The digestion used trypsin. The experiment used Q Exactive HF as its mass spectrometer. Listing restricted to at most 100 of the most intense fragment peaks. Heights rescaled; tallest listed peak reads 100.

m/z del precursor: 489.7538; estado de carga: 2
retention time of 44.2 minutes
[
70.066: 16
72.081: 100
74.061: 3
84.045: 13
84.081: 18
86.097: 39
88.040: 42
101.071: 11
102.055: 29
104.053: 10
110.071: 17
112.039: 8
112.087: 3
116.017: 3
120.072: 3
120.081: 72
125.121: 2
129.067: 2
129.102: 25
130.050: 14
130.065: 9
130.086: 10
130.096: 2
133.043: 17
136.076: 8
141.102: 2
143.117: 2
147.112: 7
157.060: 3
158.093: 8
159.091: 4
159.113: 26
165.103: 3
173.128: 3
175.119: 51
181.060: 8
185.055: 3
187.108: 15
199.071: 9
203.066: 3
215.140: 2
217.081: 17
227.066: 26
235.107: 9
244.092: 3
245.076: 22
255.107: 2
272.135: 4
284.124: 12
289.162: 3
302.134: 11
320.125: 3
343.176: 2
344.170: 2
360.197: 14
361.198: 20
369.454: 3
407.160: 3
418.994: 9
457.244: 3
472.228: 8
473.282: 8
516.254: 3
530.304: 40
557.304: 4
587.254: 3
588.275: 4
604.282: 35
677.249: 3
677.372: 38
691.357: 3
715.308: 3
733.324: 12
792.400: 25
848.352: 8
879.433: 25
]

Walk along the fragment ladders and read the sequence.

The precursor is at m/z 489.7538, its charge is 2+, and its neutral mass is 977.493 Da.

y ladder as read from the C-terminus, with water plus a proton (19.018) as the base:
y1 175.119: +156.101 = R
y2 289.162: +114.043 = N
y3 360.197: +71.035 = A
y4 473.282: +113.085 = L/I
y5 530.304: +57.022 = G
y6 677.372: +147.068 = F
y7 792.400: +115.028 = D
y8 879.433: +87.033 = S
The last y ion falls 99.07 short of MH+, which corresponds to V

b series read N-terminus first; origin at a proton (1.007):
b2 187.108: +186.101 = possibly S + V
b3 302.134: +115.026 = D

Answer: the peptide is VSDFGLANR, with calculated mass 977.493 Da. The masses do not tell L from I, so that choice is not read from the ladders.

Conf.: 99%
Assignments: 72.081 immonium V | 86.097 immonium L/I | 88.040 immonium D | 112.087 immonium R-17 | 120.081 immonium F | 158.093 y1-17 | 159.113 a2 | 175.119 y1 | 185.055 internal SD-18 | 187.108 b2 | 203.066 internal SD | 272.135 y2-17 | 284.124 b3-18 | 289.162 y2 | 302.134 b3 | 320.125 internal DFG | 343.176 y3-17 | 360.197 y3 | 473.282 y4 | 530.304 y5 | 677.372 y6 | 792.400 y7 | 879.433 y8